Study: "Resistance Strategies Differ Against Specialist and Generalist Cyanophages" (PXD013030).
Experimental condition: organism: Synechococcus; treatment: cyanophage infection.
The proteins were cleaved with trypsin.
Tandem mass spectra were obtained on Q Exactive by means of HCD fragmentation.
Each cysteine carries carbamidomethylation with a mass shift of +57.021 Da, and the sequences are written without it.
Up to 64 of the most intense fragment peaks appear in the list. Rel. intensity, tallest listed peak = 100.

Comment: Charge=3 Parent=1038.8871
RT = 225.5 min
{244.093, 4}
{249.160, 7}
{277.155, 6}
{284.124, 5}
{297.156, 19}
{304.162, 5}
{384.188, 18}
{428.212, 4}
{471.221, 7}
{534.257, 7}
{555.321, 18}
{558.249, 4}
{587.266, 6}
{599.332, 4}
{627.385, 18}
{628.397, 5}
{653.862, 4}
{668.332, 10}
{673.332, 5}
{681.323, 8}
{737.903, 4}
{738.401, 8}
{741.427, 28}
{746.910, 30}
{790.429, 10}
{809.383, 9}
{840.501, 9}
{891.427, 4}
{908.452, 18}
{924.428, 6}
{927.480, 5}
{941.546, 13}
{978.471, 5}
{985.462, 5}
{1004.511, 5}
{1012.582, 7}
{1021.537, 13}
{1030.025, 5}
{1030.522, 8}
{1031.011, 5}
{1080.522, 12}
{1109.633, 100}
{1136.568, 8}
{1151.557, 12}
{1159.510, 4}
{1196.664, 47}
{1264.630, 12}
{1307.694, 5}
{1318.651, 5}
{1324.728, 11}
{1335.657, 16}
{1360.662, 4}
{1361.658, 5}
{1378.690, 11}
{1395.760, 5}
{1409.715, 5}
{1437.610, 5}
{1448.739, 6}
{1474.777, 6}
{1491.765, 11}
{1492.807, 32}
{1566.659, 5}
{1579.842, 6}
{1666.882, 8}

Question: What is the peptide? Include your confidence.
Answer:
#1 YLEQFQVLDQALSSPAQSPATVNPLLER (good, 90%)

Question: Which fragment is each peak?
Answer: int DQ (244.093), a2 (249.160), b2 (277.155), int PAQ (297.156), y2 (304.162), int SPAQ (384.188), int LDQA (428.212), b4 (534.257), y10²⁺ (555.321), y5 (627.385), y12-H2O²⁺ (653.862), b5 (681.323), y14-H2O²⁺ (737.903), y14-NH3²⁺ (738.401), y6 (741.427), y14²⁺ (746.910), y15²⁺ (790.429), b6 (809.383), y7 (840.501), b7-NH3 (891.427), b7 (908.452), y8 (941.546), b8-NH3 (1004.511), y9 (1012.582), b8 (1021.537), y10 (1109.633), b9 (1136.568), y11 (1196.664), b10 (1264.630), y12-NH3 (1307.694), y12 (1324.728), b11 (1335.657), y13 (1395.760), b12 (1448.739), y14 (1492.807), y15 (1579.842), y16 (1666.882)

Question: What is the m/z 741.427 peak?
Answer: That peak, m/z 741.427, is y6: the last 6 residues (NPLLER), charge 1+.

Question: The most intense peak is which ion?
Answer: m/z 1109.633 = y10; the last 10 residues (PATVNPLLER), charge 1+.

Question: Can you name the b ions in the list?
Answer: b2, b4, b5, b6, b7, b8, b9, b10, b11 and b12.

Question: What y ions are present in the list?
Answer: y2, y5, y6, y7, y8, y9, y10, y11, y12, y13, y14, y15 and y16.